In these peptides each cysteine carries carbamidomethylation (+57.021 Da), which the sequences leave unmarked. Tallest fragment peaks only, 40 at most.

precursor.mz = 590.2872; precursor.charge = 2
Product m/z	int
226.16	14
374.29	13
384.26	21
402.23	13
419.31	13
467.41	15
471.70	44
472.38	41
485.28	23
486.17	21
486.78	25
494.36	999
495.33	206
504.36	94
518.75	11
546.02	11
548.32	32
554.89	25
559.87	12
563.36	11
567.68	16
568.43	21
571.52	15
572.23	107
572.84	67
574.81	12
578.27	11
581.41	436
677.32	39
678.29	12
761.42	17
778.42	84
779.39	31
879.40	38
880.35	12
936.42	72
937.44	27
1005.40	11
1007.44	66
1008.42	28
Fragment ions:
ion	m/z
y4	548.32
y5 +E	677.32
y6 +T	778.42
y7 +T	879.40
y8 +G	936.42
y9 +A	1007.44
y9++	504.36
y10++ +T	554.89
b10	1005.40
b3-H2O	226.16
b5-H2O	384.26
b6-H2O	485.28
p-H2O++	581.41
y5 13C	678.29
y6 13C	779.39
y7 13C	880.35
y8 13C	937.44
y9 13C	1008.42
Leading candidate: ATAGTTEEMLR
Match probability: 99%
Modifications: none; Calculated monoisotopic mass: 1178.5601 Da; Precursor neutral mass: 1178.560 Da

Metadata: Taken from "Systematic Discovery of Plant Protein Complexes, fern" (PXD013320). organism=Ceratopteris richardii. The sample: run type: fraction series; material: frond extract; extract: native extract, size exclusion chromatography. Proteolytic enzyme: trypsin. Mass spectrometer: Orbitrap Fusion. Fragment masses are of low resolution, good to about 0.5 m/z.